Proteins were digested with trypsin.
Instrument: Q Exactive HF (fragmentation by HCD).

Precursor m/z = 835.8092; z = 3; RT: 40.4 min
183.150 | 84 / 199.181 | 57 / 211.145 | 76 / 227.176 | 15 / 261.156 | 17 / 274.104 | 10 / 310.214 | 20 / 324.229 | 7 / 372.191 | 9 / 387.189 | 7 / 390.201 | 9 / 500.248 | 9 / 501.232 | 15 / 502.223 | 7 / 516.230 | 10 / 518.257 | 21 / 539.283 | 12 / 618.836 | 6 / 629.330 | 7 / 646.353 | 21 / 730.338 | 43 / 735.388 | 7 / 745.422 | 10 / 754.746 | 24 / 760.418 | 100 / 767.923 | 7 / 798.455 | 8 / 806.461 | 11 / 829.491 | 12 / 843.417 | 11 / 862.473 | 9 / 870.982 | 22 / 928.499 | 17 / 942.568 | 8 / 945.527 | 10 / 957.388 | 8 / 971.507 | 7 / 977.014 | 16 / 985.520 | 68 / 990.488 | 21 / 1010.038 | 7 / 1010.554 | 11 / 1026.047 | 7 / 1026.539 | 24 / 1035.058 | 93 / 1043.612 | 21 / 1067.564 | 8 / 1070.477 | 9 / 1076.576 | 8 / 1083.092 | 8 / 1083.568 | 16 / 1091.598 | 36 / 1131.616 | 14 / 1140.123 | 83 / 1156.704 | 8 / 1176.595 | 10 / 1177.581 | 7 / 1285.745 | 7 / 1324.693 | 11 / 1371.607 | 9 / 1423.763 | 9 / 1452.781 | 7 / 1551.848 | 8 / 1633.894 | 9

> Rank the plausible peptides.
LLPLVNDEALIRDVAQVKQENK - 99%

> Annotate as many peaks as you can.
183.150,internal LP-CO
199.181,a2
211.145,internal LP
227.176,b2
261.156,y2
310.214,internal PLV
324.229,b3
372.191,y3-H2O
390.201,y3
500.248,y4-H2O
501.232,y4-NH3
518.257,y4
539.283,internal PLVND
629.330,y5-NH3
646.353,y5
745.422,y6
760.418,y20^3
806.461,y14^2
862.473,y15-NH3^2
870.982,y15^2
928.499,y16^2
977.014,y17-NH3^2
985.520,y17^2
1026.047,y18-H2O^2
1035.058,y18^2
1083.092,y19-NH3^2
1091.598,y19^2
1131.616,y20-NH3^2
1140.123,y20^2